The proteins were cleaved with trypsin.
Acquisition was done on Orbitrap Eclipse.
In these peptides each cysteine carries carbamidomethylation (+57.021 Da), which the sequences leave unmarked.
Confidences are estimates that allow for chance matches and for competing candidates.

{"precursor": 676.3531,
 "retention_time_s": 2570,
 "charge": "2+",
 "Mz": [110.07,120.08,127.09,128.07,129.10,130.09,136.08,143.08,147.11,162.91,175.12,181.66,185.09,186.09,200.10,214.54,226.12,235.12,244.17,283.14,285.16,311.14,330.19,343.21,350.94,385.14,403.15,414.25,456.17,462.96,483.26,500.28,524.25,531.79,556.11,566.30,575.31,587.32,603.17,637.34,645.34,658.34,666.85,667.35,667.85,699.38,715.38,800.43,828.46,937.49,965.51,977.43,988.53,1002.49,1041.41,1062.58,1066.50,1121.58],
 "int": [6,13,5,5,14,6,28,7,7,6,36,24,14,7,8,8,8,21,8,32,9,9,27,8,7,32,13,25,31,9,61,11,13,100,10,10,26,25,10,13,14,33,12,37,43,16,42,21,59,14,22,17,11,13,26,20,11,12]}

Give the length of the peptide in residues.
Residues: 12.

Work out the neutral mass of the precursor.
Using (m/z − 1.00728) × 2, the mass is 1350.692 Da.

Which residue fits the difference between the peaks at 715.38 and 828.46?
Between the peaks lies a gap of 113.08, matching leucine or isoleucine (L/I), for which the residue mass is 113.08.

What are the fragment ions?
175.12 y1 +R | 500.28 y4 +PVE | 587.32 y5 +S | 715.38 y6 +Q | 828.46 y7 +L | 965.51 y8 +H | 483.26 y8²⁺ | 1062.58 y9 +P | 531.79 y9²⁺ | 575.31 y10²⁺ +S | 524.25 b5 | 637.34 b6 +L | 566.30 y10-H2O²⁺ | 185.09 b2-H2O | 667.35 parent-H2O²⁺ | 235.12 internal PH | 110.07 imm(H) | 667.85 parent-H2O²⁺ M+1

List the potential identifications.
TTSPHLQSPVER 0.99

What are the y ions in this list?
y1, y4, y5, y6, y7, y8, y9 and y10.

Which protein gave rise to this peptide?
Dihydrofolate synthase/folylpolyglutamate synthase (folC, I6Y0R5), residues 96 to 107.